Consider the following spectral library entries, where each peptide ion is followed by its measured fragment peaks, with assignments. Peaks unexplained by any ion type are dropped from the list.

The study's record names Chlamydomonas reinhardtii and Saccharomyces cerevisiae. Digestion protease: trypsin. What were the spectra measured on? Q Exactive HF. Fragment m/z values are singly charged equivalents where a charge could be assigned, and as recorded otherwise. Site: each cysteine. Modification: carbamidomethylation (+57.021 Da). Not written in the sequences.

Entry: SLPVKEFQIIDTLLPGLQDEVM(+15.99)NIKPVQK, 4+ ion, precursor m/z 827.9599
227.176 / 2 "II internal"
229.119 / 1 "ID internal"
242.151 / 1 "QI internal"
257.161 / 2 "y2-H2O"
258.145 / 4 "y2-NH3"
268.166 / 3 "LPG internal"
275.171 / 4 "y2"
298.173 / 2 "b3"
312.155 / 7 "IDT-H2O internal"
325.188 / 2 "y8³⁺"
325.224 / 1 "PVK internal"
330.166 / 5 "IDT internal"
342.200 / 2 "IID internal"
443.249 / 3 "IIDT internal"
453.280 / 2 "y4-H2O"
454.267 / 2 "y4-NH3"
465.254 / 2 "b8²⁺"
471.293 / 24 "y4"
511.251 / 6 "PGLQD internal"
599.387 / 7 "y5"
601.331 / 1 "y10²⁺"
640.291 / 2 "PGLQDE internal"
729.393 / 10 "PVKEFQ internal"
909.544 / 2 "y8-CH4SO"
929.506 / 11 "b8"
973.545 / 3 "y8"
1042.595 / 17 "b9"
1072.628 / 2 "y9"
1077.560 / 1 "y19²⁺"
1103.607 / 2 "precursor³⁺"
1155.666 / 3 "b10"
1201.662 / 2 "y10"
1316.700 / 3 "y11"
1353.741 / 9 "b12-H2O"
1371.746 / 9 "b12"
1380.739 / 1 "y12-CH4SO"
1444.742 / 3 "y12"
1557.831 / 2 "y13"
1614.856 / 5 "y14"
1647.908 / 27 "y15-CH4SO"
1693.880 / 10 "y15-H2O"
1711.905 / 100 "y15"
1760.985 / 3 "y16-CH4SO"
1824.985 / 16 "y16"
Conf.: very strong

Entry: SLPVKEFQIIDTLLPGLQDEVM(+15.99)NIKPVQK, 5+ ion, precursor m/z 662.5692
227.176 / 2 "II internal"
229.118 / 3 "ID internal"
242.151 / 2 "QI internal"
244.092 / 2 "QD internal"
249.123 / 2 "EF-CO internal"
257.161 / 2 "y2-H2O"
258.144 / 3 "y2-NH3"
268.165 / 7 "LPG internal"
275.172 / 4 "y2"
277.117 / 2 "EF internal"
312.154 / 9 "IDT-H2O internal"
325.186 / 3 "y8³⁺"
325.224 / 2 "PVK internal"
330.166 / 7 "IDT internal"
374.240 / 2 "y3"
396.225 / 8 "PGLQ internal"
443.248 / 3 "IIDT internal"
453.280 / 3 "y4-H2O"
454.267 / 3 "y4-NH3"
471.292 / 30 "y4"
521.798 / 2 "b9²⁺"
536.810 / 2 "y9²⁺"
599.388 / 14 "y5"
601.339 / 2 "y10²⁺"
640.295 / 3 "PGLQDE internal"
712.475 / 3 "y6"
729.392 / 10 "PVKEFQ internal"
779.420 / 2 "y13²⁺"
826.505 / 4 "y7"
847.948 / 3 "y15-NH3²⁺"
912.997 / 3 "y16²⁺"
929.503 / 7 "b8"
973.542 / 5 "y8"
1042.590 / 7 "b9"
1072.609 / 3 "y9"
1155.658 / 2 "b10"
1201.668 / 2 "y10"
1316.688 / 11 "y11"
1353.748 / 5 "b12-H2O"
1371.753 / 6 "b12"
1426.720 / 5 "y12-H2O"
1444.744 / 5 "y12"
1614.848 / 6 "y14"
1647.904 / 5 "y15-CH4SO"
1648.900 / 8 "y15-CH4SO iso1"
1711.902 / 100 "y15"
Conf.: very strong